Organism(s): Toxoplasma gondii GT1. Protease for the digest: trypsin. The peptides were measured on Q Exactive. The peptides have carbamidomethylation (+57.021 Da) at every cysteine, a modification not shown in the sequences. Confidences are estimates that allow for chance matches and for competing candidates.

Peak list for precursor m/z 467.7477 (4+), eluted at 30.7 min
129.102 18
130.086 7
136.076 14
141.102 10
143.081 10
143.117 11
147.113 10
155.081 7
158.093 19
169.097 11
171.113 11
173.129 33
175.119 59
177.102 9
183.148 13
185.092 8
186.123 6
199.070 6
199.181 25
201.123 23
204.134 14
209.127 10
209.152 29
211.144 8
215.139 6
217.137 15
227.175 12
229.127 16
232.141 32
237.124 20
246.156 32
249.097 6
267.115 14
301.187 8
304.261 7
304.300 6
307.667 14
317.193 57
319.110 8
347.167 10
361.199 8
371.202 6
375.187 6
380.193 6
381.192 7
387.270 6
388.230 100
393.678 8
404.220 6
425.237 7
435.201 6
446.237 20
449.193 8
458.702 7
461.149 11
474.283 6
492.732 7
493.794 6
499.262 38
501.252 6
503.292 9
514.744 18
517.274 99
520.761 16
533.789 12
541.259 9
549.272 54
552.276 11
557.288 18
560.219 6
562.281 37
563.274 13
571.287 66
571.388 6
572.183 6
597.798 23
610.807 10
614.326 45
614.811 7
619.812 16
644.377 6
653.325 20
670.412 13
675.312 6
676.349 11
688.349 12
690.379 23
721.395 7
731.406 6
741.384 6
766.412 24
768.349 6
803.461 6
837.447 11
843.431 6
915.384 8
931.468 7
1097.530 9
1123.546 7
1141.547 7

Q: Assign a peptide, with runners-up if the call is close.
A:
- ILEHFDRETPLEAAAR, 99%

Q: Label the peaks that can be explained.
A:
internal AA 143.08
y1-NH3 158.09
y1 175.12
internal PL-CO 183.15
a2 199.18
internal PL 211.14
b2 227.18
y2-NH3 229.13
y2 246.16
y3 317.19
y4-NH3 371.20
internal LEH 380.19
b9^3 381.19
y4 388.23
y5-H2O 499.26
y5 517.27
b8^2 520.76
b9-H2O^2 562.28
b9^2 571.29
b10-H2O^2 610.81
y11^2 614.81
b10^2 619.81
b11^2 676.35
y12^2 688.35
b9-H2O 1123.55
b9 1141.55

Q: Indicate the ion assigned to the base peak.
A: m/z 388.230 is assigned as y4, that is, the last 4 residues (AAAR), charge 1+.

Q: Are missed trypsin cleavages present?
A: 1 altogether: after R7.